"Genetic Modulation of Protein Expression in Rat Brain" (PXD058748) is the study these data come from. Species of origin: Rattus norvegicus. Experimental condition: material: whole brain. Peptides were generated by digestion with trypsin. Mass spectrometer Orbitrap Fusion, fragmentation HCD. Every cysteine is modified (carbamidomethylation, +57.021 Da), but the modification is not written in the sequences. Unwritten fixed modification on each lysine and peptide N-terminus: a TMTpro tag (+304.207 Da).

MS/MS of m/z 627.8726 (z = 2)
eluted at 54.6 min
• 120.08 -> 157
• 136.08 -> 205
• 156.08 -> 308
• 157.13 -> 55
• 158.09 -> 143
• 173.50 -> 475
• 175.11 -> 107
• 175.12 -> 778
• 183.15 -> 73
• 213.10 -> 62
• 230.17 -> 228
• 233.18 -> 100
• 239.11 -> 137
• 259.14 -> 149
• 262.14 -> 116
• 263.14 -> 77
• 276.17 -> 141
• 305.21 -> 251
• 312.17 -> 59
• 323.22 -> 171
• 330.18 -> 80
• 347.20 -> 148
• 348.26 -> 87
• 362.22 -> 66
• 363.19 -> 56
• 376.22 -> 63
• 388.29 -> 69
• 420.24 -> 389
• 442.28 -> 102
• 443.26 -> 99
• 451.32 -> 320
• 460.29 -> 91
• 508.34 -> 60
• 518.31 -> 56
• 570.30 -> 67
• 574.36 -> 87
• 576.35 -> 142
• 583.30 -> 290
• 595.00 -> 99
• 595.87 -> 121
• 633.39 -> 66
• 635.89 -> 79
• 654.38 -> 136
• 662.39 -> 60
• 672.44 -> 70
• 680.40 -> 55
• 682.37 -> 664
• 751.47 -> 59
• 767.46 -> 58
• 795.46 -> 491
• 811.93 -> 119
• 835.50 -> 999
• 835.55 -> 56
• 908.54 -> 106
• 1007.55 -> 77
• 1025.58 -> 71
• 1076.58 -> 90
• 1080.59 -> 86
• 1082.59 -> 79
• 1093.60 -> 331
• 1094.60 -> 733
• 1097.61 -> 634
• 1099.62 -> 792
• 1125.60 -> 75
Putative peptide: DYVILATR
Confidence: very high, 99%
Mods: only the fixed ones
Elemental formula: C51[13C]7H96N12[15N]2O16
Explained intensity: 45%
Bonds covered: 7 of 7
From protein: Protein odr-4 homolog (Odr4, A0A8I6AVP7)
Residues: 39-46
Species: Rattus norvegicus
Measured neutral mass: 1253.731 Da
Stretches of unproven order: none
Peak identities:
• 120.08 -> 157 (n/a)
• 136.08 -> 205 (Y immonium)
• 156.08 -> 308 (n/a)
• 157.13 -> 55 (n/a)
• 158.09 -> 143 (y1-NH3)
• 173.50 -> 475 (n/a)
• 175.11 -> 107 (n/a)
• 175.12 -> 778 (y1)
• 183.15 -> 73 (n/a)
• 213.10 -> 62 (n/a)
• 230.17 -> 228 (n/a)
• 233.18 -> 100 (n/a)
• 239.11 -> 137 (n/a)
• 259.14 -> 149 (y2-NH3)
• 262.14 -> 116 (n/a)
• 263.14 -> 77 (internal-YV)
• 276.17 -> 141 (y2)
• 305.21 -> 251 (cleaved tag)
• 312.17 -> 59 (n/a)
• 323.22 -> 171 (n/a)
• 330.18 -> 80 (y3-NH3)
• 347.20 -> 148 (y3)
• 348.26 -> 87 (n/a)
• 362.22 -> 66 (n/a)
• 363.19 -> 56 (n/a)
• 376.22 -> 63 (internal-YVI)
• 388.29 -> 69 (n/a)
• 420.24 -> 389 (b1)
• 442.28 -> 102 (y4-H2O)
• 443.26 -> 99 (y4-NH3)
• 451.32 -> 320 (n/a)
• 460.29 -> 91 (y4)
• 508.34 -> 60 (n/a)
• 518.31 -> 56 (n/a)
• 570.30 -> 67 (n/a)
• 574.36 -> 87 (n/a)
• 576.35 -> 142 (n/a)
• 583.30 -> 290 (b2)
• 595.00 -> 99 (n/a)
• 595.87 -> 121 (n/a)
• 633.39 -> 66 (n/a)
• 635.89 -> 79 (n/a)
• 654.38 -> 136 (a3)
• 662.39 -> 60 (n/a)
• 672.44 -> 70 (y6)
• 680.40 -> 55 (n/a)
• 682.37 -> 664 (b3)
• 751.47 -> 59 (n/a)
• 767.46 -> 58 (a4)
• 795.46 -> 491 (b4)
• 811.93 -> 119 (n/a)
• 835.50 -> 999 (y7)
• 835.55 -> 56 (n/a)
• 908.54 -> 106 (b5)
• 1007.55 -> 77 (n/a)
• 1025.58 -> 71 (n/a)
• 1076.58 -> 90 (n/a)
• 1080.59 -> 86 (n/a)
• 1082.59 -> 79 (n/a)
• 1093.60 -> 331 (n/a)
• 1094.60 -> 733 (n/a)
• 1097.61 -> 634 (n/a)
• 1099.62 -> 792 (n/a)
• 1125.60 -> 75 (n/a)